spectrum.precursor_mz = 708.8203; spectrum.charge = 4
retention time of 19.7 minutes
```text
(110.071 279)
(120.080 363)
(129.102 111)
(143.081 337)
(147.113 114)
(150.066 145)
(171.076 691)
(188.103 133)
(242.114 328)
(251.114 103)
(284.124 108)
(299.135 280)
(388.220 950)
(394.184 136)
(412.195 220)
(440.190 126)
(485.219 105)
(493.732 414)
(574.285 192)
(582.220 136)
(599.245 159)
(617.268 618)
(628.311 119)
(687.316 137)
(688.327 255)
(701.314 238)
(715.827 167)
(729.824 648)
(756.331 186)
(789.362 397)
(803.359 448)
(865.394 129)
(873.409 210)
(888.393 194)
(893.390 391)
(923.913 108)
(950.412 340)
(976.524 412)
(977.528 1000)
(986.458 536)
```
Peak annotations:
y4	388.220
GP[Oxidation] internal	171.076
b16²⁺	729.824
b13²⁺	617.268
y10	986.458
b17²⁺	803.359
y10²⁺	493.732
b9	893.390
F immonium	120.080
b10	950.412
GP[Oxidation]-CO internal	143.081
P[Oxidation]GA internal	242.114
P[Oxidation]GQ internal	299.135
H immonium	110.071
y7	688.327
b15²⁺	701.314
y9	873.409
b19²⁺	888.393
y6	574.285
b8	756.331
P[Oxidation]GQNGE internal	599.245
a9	865.394
y1	147.113
y1-H2O	129.102
b20²⁺	923.913
GP[Oxidation]P[Oxidation] internal	284.124
y10-NH3²⁺	485.219
Leading candidate: GGP[Oxidation]GERGEHGP[Oxidation]P[Oxidation]GPAGFP[Oxidation]GAP[Oxidation]GQNGEP[Oxidation]GAK
Estimated probability: 35%
Precursor neutral mass: 2831.252 Da

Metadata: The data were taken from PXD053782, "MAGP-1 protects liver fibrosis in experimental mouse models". Species sampled: Mus musculus. Experimental condition: material: liver extracellular matrix scaffold; genotype: wild type (Mfap2+/+ littermate); treatment: carbon tetrachloride (CCl4) injection; time: 8 weeks of CCl4; extract: decellularized insoluble matrix, in-solution digest. Cleaved with trypsin. The peptide ions were fragmented by HCD; the mass spectrometer was LTQ Orbitrap Elite.